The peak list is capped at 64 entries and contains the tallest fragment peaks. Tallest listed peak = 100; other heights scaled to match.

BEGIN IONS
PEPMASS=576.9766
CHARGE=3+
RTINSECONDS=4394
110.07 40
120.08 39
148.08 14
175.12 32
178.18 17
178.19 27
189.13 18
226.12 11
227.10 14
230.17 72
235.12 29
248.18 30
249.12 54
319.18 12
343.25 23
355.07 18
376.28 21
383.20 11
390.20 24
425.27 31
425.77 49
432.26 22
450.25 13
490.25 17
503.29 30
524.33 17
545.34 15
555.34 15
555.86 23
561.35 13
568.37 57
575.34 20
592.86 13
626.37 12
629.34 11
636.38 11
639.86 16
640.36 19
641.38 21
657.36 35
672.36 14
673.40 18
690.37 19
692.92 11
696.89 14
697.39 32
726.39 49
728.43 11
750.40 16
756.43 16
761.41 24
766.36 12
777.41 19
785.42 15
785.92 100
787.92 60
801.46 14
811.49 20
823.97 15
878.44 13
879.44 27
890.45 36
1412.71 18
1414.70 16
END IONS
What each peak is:
175.12	y1 +R
629.34	y5
726.39	y6 +P
490.25	b2 +[+229.1629]-ME
690.37	b4 +IS
761.41	b5 +A
890.45	b6 +E
383.20	y3-17
672.36	b4-18
575.34	a3
230.17	tag ion
Best candidate: [+229.1629]-MEISAELPQTPQR
P(correct): 90%
Theoretical neutral mass: 1727.9079 Da; Precursor mass error: +0.0 ppm; Backbone bonds with an ion: 7 of 12; Observed mass: 1727.908 Da

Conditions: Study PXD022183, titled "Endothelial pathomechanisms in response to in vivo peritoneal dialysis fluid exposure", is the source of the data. Species: Homo sapiens. The peptides come from proteins digested with trypsin. Note that the data were acquired on Q Exactive with HCD fragmentation.